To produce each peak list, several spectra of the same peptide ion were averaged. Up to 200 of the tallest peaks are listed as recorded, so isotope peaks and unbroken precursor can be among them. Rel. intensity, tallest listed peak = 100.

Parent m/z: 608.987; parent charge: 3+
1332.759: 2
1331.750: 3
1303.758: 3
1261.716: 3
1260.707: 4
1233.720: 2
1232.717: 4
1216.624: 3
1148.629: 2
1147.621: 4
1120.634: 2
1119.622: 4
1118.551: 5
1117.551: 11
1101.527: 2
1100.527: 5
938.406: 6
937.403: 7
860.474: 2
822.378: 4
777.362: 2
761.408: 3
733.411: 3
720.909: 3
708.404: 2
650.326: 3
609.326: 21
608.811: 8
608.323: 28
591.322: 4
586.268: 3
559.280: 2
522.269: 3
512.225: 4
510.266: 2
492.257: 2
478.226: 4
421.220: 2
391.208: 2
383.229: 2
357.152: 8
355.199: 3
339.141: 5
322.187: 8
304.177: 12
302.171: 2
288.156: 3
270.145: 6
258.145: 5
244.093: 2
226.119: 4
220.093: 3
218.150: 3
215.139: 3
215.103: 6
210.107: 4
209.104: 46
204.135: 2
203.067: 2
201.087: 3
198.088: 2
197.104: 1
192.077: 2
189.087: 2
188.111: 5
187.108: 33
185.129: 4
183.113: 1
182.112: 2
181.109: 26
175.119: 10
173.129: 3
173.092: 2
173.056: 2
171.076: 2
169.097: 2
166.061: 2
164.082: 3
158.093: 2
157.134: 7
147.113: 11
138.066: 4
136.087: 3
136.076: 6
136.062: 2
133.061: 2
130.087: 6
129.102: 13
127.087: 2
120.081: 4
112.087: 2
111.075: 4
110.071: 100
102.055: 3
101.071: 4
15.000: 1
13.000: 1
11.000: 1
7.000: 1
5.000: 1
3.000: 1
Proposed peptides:
- HAISTVVPSRPVSHHSN (confident, 99%)
Theoretical neutral mass: 1823.9391 Da | Backbone bonds with an ion: 10 of 16 | Species: Escherichia coli
Marked peaks: 133.061 = y1, 220.093 = y2, 357.152 = y3, 777.362 = y7, 1117.551 = y10, 559.280 = y10++, 1216.624 = y11, 209.104 = b2, 322.187 = b3, 510.266 = b5, 708.404 = b7, 1331.750 = b13, 203.067 = y2-NH3, 339.141 = y3-H2O, 1100.527 = y10-NH3, 304.177 = b3-H2O, 391.208 = b4-H2O, 492.257 = b5-H2O, 591.322 = b6-H2O, 181.109 = a2, 1303.758 = a13, 157.134 = internal AI-CO, 169.097 = internal VS-H2O, 171.076 = internal ST-H2O, 185.129 = internal AI, 187.108 = internal VS, 189.087 = internal ST, 270.145 = internal STV-H2O, 288.156 = internal STV, 302.171 = internal IST, 383.229 = internal VVPS, 421.220 = internal PVSH, 110.071 = imm H, 112.087 = imm R-NH3, 111.075 = imm H M+1, 182.112 = a2 M+1, 188.111 = internal VS M+1, 210.107 = b2 M+1, 1101.527 = y10-NH3 M+1, 1118.551 = y10 M+1, 1332.759 = b13 M+1

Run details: Organism: Escherichia coli. Fragment ions were generated by HCD.